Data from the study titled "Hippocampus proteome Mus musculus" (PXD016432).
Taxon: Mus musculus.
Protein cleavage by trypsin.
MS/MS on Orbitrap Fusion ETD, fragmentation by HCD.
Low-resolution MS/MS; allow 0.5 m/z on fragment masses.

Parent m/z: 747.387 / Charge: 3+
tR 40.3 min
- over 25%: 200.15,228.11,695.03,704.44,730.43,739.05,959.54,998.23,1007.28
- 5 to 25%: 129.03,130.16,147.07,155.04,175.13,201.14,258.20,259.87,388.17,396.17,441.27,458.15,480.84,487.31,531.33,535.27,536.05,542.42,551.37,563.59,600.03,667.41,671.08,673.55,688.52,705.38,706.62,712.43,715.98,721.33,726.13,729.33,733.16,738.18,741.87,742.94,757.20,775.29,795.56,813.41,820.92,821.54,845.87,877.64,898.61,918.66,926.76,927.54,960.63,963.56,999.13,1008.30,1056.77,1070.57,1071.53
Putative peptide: (cam)-AVC(cam)VLKGDGPVQGTIHFEQK
Probability: 0.75
Fragment matches:
m/z 1007.28: y18^2
m/z 200.15: a2
m/z 959.54: y8
m/z 228.11: b2
m/z 877.64: y16^2
m/z 129.03: b1 or y1-18
m/z 1056.77: y19^2
m/z 688.52: y5
m/z 671.08: y12^2
m/z 147.07: y1
m/z 551.37: y4
m/z 757.20: y14^2
m/z 960.63: y8+i
m/z 388.17: b3
m/z 820.92: y15^2
m/z 487.31: b4